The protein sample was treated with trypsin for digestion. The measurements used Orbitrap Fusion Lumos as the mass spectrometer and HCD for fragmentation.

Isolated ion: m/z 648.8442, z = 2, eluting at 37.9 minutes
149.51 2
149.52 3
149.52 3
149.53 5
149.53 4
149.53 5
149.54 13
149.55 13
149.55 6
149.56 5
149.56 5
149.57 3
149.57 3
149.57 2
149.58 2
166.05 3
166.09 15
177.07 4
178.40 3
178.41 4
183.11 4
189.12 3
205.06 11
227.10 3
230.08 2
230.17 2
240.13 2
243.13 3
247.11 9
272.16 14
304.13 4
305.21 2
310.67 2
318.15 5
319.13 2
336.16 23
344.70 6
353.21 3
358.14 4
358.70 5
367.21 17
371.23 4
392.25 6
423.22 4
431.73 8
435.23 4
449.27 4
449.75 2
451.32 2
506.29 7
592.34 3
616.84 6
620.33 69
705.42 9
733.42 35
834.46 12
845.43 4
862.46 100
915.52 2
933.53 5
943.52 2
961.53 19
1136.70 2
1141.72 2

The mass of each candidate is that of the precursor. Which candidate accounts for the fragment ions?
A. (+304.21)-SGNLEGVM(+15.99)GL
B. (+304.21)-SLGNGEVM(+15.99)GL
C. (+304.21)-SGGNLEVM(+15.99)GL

C; (+304.21)-SGGNLEVM(+15.99)GL. Ion types: b and y; matched: 7 for A, 7 for B and 10 for C.

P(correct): 0.99
Fragment assignments: 862.46 = b(6) | 620.33 = b(4) | 733.42 = b(5) | 336.16 = y(3) | 961.53 = b(7) | 272.16 = y(3)-64 | 834.46 = a(6) | 205.06 = int. M(+15.99)G | 247.11 = int. VM(+15.99) | 705.42 = a(5) | 506.29 = b(3) | 392.25 = b(1) | 616.84 = prec-64^2+ | 933.53 = a(7) | 318.15 = y(3)-18 | 845.43 = b(6)-17 | 449.27 = b(2) | 304.13 = int. VM(+15.99)G | 435.23 = y(4) | 177.07 = int. M(+15.99)G-28 | 371.23 = y(4)-64 | 243.13 = int. LE | 189.12 = y(2) | 592.34 = a(4) | 943.52 = b(7)-18 | 305.21 = tag ion